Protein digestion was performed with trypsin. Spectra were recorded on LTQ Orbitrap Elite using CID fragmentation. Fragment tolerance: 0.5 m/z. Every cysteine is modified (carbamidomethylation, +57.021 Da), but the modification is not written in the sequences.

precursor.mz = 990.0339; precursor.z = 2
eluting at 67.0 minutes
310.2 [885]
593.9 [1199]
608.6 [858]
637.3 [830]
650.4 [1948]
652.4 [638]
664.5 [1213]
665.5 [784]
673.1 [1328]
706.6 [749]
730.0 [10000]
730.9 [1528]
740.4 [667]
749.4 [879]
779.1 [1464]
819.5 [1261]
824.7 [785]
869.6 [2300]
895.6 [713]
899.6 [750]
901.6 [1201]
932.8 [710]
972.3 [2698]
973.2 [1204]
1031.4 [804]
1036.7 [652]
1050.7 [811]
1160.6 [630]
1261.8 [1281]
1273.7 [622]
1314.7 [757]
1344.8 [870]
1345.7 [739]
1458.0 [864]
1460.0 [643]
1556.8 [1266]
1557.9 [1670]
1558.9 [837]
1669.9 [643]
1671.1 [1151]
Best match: LEYDPNRSANIALVLYK (confidence 90%)
Theoretical neutral mass: 1978.0524 Da
Precursor error: +0.4 ppm
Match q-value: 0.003
Neutral mass: 1978.053 Da
Order taken from the database: L1-D4, P5-N10, Y16-K17
Fragment annotation:
310.2: y2
637.3: b11++
706.6: y6
730.0: y13++
819.5: y7
1160.6: b10
1273.7: b11
1344.8: b12
1345.7: b12 isotope
1458.0: b13
1556.8: b14
1669.9: b15